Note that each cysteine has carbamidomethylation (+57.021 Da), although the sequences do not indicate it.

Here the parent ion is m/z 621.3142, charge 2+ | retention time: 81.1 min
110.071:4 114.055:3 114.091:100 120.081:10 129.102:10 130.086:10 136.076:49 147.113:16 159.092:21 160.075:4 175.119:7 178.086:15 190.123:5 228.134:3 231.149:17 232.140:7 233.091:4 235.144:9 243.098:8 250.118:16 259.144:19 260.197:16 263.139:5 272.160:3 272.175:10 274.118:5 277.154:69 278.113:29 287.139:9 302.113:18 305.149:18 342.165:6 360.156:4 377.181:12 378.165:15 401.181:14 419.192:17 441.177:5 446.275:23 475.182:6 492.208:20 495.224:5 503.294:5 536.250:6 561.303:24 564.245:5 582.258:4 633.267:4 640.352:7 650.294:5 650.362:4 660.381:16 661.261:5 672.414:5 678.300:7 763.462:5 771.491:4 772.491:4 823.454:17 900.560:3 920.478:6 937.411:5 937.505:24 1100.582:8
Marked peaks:
147.11,y1
260.20,y2
446.28,y3
561.30,y4
305.15,b2
419.19,b3
582.26,b4
129.10,y1-H2O
130.09,y1-NH3
287.14,b2-H2O
401.18,b3-H2O
564.25,b4-H2O
114.09,a1
277.15,a2
235.14,YV-CO internal
250.12,YN-CO internal
263.14,YV internal
274.12,DW-CO internal
278.11,YN internal
302.11,DW internal
377.18,NYV internal
378.17,YVD internal
441.18,YNY internal
492.21,NYVD internal
136.08,Imm-Y
159.09,Imm-W
Leading candidate: (+42.01)-VYNYVDWIK
Match probability: 99%
Calculated monoisotopic mass: 1240.6128 Da; Share of listed intensity explained: 66%; Bond coverage: 7 of 8; Order taken from the database: V1-Y2

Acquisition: Source organism: Homo sapiens. Sample details: clinical group: histologically normal; time: adult; material: pancreas; extract: SDS-PAGE gel protein fractionation; method: gel fractionation, LTQ Orbitrap Elite; fraction: 19. Proteolysis: trypsin. Note that fragmentation was by HCD.